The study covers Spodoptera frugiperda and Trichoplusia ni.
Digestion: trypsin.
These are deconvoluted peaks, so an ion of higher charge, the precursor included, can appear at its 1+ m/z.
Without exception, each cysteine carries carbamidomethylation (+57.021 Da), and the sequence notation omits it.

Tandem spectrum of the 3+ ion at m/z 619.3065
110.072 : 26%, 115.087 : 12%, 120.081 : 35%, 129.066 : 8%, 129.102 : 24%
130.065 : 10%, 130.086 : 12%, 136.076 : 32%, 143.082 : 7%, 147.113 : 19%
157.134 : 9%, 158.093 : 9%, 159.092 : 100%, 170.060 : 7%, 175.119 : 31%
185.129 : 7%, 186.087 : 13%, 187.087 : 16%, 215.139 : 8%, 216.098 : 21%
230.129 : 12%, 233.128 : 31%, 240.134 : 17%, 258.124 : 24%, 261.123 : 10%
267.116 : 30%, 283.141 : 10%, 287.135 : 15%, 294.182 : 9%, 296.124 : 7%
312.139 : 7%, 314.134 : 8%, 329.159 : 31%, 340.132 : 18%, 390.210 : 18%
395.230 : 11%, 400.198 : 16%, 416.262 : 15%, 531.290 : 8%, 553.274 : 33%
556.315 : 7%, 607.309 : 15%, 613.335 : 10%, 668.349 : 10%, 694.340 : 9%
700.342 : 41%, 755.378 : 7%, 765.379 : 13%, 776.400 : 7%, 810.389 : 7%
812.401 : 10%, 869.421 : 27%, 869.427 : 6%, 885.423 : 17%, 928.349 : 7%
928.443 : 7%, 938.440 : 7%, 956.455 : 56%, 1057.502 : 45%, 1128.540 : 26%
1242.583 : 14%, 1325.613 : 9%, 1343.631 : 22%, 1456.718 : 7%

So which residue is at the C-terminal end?
Arginine, written R.

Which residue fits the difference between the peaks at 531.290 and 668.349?
It works out to 137.059, which fits histidine (H) (residue mass 137.059).

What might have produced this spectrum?
AAWAITNATSGGSHDQIR - 99%

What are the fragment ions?
Imm-H 110.072
a2 115.087
b2 143.082
AI-28 internal 157.134
y1-17 158.093
Imm-W 159.092
y1 175.119
AI internal 185.129
NA internal 186.087
IT internal 215.139
TN internal 216.098
AW-28 internal 230.129
AW internal 258.124
TNA internal 287.135
b3 329.159
b4 400.198
y3 416.262
y4 531.290
y5 668.349
y6 755.378
y7 812.401
y8 869.421
y9-18 938.440
y9 956.455
y10 1057.502
y11 1128.540
y12 1242.583
b14 1325.613
y13 1343.631
y14 1456.718

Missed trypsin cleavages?
It has none.

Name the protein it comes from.
Importin subunit alpha (LOC118268141, A0A2H1WUS7, Spodoptera frugiperda), residues 385 to 402; it is shared, with other genes numbering 1.